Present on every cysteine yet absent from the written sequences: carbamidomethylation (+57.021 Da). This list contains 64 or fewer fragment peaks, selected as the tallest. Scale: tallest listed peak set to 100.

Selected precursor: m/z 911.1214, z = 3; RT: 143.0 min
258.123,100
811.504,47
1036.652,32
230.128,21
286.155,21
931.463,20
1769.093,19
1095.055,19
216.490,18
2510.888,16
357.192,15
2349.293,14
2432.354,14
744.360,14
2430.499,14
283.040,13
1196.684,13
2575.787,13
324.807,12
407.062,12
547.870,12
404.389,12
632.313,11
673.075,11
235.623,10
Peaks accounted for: y_7 (811.504), y_9 +PK (1036.652), y_10 +C (1196.684), y_19++ (1095.055), b_2 +AW (258.123), b_3 +V (357.192), a_2 (230.128), int. WV (286.155)
Best hit: AWVWNTLADYADECPKPELLAIR (confidence 90%)
Modifications: only the fixed ones; Formula: C125H187N31O36S; Precursor error: -1.9 ppm; Taxon: Sparus aurata; Measured neutral mass: 2730.342 Da; Stretches of unproven order: A1-W2, N5-E13, P15-K16, P17-R23

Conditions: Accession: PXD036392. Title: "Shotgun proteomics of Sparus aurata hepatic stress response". Species: Sparus aurata. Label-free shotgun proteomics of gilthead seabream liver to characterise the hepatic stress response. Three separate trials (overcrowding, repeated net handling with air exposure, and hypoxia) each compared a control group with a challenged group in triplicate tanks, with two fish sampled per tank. Protease for the digest: trypsin. Run on Q Exactive.